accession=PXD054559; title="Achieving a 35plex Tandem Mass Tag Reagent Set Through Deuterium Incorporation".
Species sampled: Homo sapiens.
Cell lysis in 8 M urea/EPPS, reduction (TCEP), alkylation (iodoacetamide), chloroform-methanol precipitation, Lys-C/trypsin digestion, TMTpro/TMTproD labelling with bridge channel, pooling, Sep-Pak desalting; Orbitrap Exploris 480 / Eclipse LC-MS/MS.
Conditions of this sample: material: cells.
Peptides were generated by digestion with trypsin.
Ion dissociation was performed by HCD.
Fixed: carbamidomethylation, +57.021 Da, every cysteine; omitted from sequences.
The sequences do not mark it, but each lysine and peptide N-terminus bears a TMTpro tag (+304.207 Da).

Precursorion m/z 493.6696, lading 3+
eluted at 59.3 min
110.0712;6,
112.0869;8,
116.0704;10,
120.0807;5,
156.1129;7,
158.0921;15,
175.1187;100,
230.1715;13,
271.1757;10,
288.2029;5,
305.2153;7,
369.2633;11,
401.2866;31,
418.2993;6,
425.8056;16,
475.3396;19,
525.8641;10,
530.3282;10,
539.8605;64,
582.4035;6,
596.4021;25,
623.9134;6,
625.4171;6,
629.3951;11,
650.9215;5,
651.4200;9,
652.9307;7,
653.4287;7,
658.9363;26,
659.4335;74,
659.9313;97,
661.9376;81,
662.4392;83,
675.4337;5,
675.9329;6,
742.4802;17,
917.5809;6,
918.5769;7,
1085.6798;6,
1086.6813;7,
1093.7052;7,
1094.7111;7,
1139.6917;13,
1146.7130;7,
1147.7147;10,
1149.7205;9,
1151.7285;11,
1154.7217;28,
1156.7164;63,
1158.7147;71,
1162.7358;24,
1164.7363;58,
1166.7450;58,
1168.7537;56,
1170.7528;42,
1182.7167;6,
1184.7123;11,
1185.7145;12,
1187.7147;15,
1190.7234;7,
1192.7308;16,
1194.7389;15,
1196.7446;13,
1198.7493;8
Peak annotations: 175.1187 is y1 +R | 288.2029 is y2 +L | 401.2866 is y3 +L | 530.3282 is y4 +E | 629.3951 is y5 +V | 742.4802 is y6 +L | 369.2633 is b1(2+) +K | 425.8056 is b2(2+) +L | 475.3396 is b3(2+) +V | 539.8605 is b4(2+) +E | 596.4021 is b5(2+) +L | 158.0921 is y1-17 | 271.1757 is y2-17 | 112.0869 is imm(R-17) | 305.2153 is cleaved tag
Peptide: KLVELLR
How sure: highly likely
Next best: KLVEILR [less likely]
Leucine and isoleucine cannot be told apart here.
Modified residues: only the fixed ones; Formula: C56[13C]14H125N13[15N]4O16; Error: +1.9 ppm; Matched intensity: 25%; Residues whose order the peaks leave open: none